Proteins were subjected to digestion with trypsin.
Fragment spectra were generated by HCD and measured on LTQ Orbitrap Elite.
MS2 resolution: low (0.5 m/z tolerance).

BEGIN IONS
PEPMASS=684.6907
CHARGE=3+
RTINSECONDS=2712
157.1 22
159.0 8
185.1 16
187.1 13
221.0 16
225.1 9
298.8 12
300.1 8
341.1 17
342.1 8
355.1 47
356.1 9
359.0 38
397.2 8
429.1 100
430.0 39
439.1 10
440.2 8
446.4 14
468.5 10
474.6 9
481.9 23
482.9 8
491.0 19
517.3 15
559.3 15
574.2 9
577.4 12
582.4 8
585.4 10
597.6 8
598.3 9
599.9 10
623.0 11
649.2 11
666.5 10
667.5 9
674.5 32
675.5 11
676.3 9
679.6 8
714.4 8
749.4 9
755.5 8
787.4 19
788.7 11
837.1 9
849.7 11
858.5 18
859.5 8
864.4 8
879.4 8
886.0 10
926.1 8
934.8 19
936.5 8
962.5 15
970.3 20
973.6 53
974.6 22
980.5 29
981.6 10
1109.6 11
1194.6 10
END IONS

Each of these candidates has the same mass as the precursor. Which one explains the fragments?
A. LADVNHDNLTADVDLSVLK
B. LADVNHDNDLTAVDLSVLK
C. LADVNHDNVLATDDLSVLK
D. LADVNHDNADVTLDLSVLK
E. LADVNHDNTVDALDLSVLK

Choice E, LADVNHDNTVDALDLSVLK. The matched b and y ions number 11 for A, 10 for B, 10 for C, 12 for D and 18 for E.

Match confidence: high
Assignments:
359.0: y3
446.4: y4
559.3: y5
674.5: y6
787.4: y7
858.5: y8
973.6: y9
934.8: y17^2
970.3: y18^2
185.1: b2
300.1: b3
879.4: b8
980.5: b9
491.0: b9^2
1194.6: b11
597.6: b11^2
962.5: b9-18
481.9: b9-18^2
157.1: a2
675.5: y6 M+1
859.5: y8 M+1
974.6: y9 M+1
981.6: b9 M+1